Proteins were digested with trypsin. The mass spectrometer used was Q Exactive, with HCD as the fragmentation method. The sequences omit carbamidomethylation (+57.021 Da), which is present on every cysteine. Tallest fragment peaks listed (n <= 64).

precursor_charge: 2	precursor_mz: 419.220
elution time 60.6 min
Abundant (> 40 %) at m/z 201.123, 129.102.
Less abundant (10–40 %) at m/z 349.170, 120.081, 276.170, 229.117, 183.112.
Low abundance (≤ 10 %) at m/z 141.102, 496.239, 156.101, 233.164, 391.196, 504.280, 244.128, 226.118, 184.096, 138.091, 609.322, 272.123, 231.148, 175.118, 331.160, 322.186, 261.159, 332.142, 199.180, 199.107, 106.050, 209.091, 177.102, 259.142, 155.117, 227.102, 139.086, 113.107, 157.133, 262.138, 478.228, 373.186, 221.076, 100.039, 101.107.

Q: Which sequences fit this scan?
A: DILSFDK
Confidence: 85%
Not ruled out: DILFSDK (5%)
The order of two neighbouring residues is in doubt.

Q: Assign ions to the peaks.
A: 262.14 -> y2, 496.24 -> y4, 609.32 -> y5, 229.12 -> b2, 129.10 -> y1-H2O, 244.13 -> y2-H2O, 391.20 -> y3-H2O, 478.23 -> y4-H2O, 201.12 -> a2, 101.11 -> imm K, 120.08 -> imm F

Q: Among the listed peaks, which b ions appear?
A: b2.